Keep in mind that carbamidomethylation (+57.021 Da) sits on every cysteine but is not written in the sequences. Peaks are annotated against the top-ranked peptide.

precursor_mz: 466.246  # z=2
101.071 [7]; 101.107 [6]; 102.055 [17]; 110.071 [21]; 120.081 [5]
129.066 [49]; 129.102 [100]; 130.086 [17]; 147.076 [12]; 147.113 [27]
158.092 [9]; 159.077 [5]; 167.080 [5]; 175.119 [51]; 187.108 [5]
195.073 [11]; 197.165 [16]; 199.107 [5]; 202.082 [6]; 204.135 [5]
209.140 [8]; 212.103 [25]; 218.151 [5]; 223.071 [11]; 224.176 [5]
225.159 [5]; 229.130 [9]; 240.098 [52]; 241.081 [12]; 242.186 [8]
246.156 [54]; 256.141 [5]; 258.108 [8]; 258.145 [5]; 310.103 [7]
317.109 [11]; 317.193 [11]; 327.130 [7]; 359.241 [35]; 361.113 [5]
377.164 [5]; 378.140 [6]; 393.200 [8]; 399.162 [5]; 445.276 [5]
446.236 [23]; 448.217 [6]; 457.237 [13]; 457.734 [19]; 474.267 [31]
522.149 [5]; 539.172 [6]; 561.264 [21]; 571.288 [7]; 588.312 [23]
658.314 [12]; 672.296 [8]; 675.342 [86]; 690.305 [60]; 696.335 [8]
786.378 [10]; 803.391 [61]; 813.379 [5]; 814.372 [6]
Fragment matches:
- y1 +R, 175.119
- y2 +A, 246.156
- y3 +A, 317.193
- y4 +E, 446.236
- y5 +D, 561.264
- y6 +E, 690.305
- y7 +L, 803.391
- b2 +KL, 242.186
- y1-NH3, 158.092
- y2-NH3, 229.130
- y6-H2O, 672.296
- b2-H2O, 224.176
- b2-NH3, 225.159
- a1, 101.107
- parent-H2O²⁺, 457.237
- parent-NH3²⁺, 457.734
- imm. E, 102.055
Match: KLEDEAAR (confidence 0.99)
Mods: none
Bond coverage: 7 of 7
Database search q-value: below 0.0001
Precursor neutral mass: 930.477 Da

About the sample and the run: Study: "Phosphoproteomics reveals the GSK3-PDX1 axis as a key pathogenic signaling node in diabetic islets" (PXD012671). Organisms in this study: Homo sapiens and Mus musculus. The peptides result from digestion with trypsin. Setup: Q Exactive, HCD.